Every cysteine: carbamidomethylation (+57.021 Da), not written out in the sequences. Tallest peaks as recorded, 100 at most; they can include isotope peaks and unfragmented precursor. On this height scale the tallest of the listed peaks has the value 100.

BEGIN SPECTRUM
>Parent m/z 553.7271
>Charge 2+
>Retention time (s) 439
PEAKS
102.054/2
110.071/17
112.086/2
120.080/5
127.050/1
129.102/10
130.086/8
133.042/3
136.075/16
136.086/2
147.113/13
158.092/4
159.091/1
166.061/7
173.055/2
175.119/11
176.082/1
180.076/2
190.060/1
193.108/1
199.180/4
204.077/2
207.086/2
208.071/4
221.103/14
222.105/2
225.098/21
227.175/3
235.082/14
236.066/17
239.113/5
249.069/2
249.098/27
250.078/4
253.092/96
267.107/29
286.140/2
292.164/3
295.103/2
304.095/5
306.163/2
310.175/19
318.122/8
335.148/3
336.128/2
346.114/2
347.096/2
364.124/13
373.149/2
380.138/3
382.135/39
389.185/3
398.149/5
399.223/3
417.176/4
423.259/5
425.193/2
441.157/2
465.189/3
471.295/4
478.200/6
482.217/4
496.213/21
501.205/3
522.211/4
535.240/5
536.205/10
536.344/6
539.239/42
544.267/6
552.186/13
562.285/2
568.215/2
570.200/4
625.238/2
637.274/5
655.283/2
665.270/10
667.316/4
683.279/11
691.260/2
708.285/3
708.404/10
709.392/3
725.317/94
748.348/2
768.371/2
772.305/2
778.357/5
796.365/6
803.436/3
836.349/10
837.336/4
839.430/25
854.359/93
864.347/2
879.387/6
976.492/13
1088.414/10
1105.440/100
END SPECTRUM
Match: DHEWGFCR
Probability: 99%
Runners-up: -
Mods: only the fixed ones
Formula: C48H63N15O14S
Calculated mass: 1105.4400 Da
Error: -0.3 ppm
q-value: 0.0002
Measured neutral mass: 1105.440 Da
Peak annotations: 175.12 = y1 | 335.15 = y2 | 482.22 = y3 | 539.24 = y4 | 725.32 = y5 | 854.36 = y6 | 496.21 = y7^2 | 253.09 = b2 | 382.14 = b3 | 568.22 = b4 | 625.24 = b5 | 772.31 = b6 | 158.09 = y1-NH3 | 318.12 = y2-NH3 | 465.19 = y3-NH3 | 522.21 = y4-NH3 | 708.29 = y5-NH3 | 836.35 = y6-H2O | 837.34 = y6-NH3 | 235.08 = b2-H2O | 364.12 = b3-H2O | 225.10 = a2 | 239.11 = int HE-CO | 249.10 = int HE-H2O | 267.11 = int HE | 373.15 = int EWG | 102.05 = E immonium | 110.07 = H immonium | 112.09 = R-NH3 immonium | 120.08 = F immonium | 133.04 = C(cam) immonium | 159.09 = W immonium

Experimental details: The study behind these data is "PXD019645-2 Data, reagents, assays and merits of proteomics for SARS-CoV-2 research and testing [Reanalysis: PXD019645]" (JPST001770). Digestion of the proteins employed trypsin. Mass spectrometer used: Orbitrap Fusion Lumos.